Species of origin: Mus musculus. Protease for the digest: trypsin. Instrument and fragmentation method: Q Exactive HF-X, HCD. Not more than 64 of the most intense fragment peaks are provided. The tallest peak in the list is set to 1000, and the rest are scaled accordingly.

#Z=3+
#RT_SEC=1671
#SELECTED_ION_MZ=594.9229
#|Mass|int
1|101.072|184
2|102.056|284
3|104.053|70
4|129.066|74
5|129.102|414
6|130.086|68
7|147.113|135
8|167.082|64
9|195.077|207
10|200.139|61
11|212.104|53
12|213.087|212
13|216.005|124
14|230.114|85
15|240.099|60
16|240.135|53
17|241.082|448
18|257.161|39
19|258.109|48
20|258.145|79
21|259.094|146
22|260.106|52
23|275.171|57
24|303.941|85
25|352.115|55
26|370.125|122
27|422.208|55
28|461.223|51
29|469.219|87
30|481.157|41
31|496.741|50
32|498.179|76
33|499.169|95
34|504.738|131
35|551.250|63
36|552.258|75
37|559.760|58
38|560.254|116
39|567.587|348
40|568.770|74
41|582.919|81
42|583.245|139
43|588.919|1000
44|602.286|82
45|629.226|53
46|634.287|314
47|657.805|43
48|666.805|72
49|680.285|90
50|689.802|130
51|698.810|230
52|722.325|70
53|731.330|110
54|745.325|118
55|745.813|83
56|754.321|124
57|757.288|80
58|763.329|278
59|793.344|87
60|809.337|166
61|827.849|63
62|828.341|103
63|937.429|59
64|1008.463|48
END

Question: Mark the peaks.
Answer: 101.072 is a_1 | 102.056 is imm E | 104.053 is imm M | 129.102 is y_1-H2O | 130.086 is y_1-NH3 | 147.113 is y_1 | 200.139 is internal AK | 230.114 is a_2 | 240.099 is b_2-H2O | 241.082 is b_2-NH3 | 257.161 is y_2-H2O | 258.109 is b_2 | 258.145 is y_2-NH3 | 259.094 is internal EE | 260.106 is internal MQ | 275.171 is y_2 | 370.125 is b_3-NH3 | 422.208 is y_3 | 469.219 is y_7 2+ | 498.179 is b_4-H2O | 499.169 is b_4-NH3 | 504.738 is y_8 2+ | 551.250 is y_4 | 559.760 is y_9-H2O 2+ | 560.254 is y_9-NH3 2+ | 568.770 is y_9 2+ | 588.919 is prec-H2O 3+ | 602.286 is y_10-CH4SO 2+ | 629.226 is b_5-H2O | 634.287 is y_10 2+ | 666.805 is y_11-CH4SO 2+ | 680.285 is y_5 | 689.802 is y_11-H2O 2+ | 698.810 is y_11 2+ | 731.330 is y_12-CH4SO 2+ | 754.321 is y_12-H2O 2+ | 757.288 is b_6-H2O | 763.329 is y_12 2+ | 809.337 is y_6 | 827.849 is y_13 2+ | 937.429 is y_7 | 1008.463 is y_8

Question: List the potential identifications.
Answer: QEEEMQAKEEEM(ox)QK - 99%